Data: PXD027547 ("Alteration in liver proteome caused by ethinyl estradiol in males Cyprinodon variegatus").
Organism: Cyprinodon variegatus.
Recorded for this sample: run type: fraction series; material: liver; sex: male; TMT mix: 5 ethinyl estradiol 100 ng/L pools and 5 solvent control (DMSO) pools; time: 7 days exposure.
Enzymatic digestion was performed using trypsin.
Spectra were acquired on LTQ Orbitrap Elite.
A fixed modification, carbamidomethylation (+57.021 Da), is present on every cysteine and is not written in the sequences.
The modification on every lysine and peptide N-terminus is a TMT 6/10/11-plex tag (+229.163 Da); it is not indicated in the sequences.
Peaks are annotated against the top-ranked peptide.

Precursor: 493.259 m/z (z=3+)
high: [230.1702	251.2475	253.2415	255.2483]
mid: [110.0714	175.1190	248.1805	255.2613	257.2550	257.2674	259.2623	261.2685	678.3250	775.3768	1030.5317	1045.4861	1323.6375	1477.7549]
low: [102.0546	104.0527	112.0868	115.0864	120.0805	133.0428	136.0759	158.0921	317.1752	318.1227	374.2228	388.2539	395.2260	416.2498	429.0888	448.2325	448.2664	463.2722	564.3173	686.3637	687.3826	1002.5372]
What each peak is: 230.1702 whole tag; 775.3768 y6; 175.1190 y1; 1477.7549 precursor; 1030.5317 b6; 1045.4861 y8-17; 678.3250 y5; 1002.5372 a6; 133.0428 imm. C(cam); 448.2325 y3; 686.3637 b3-17; 416.2498 b1; 112.0868 imm. R-17; 318.1227 y2-17; 102.0546 imm. E; 104.0527 imm. M; 388.2539 a1; 158.0921 y1-17
Proposed peptides:
1. WMRPTELCR (confidence 0.99)
Modified residues: only the fixed ones; Formula: C61[13C]4H105N18[15N]O16S2; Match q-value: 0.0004; Stretches of unproven order: M2-R3, T5-E6, L7-C8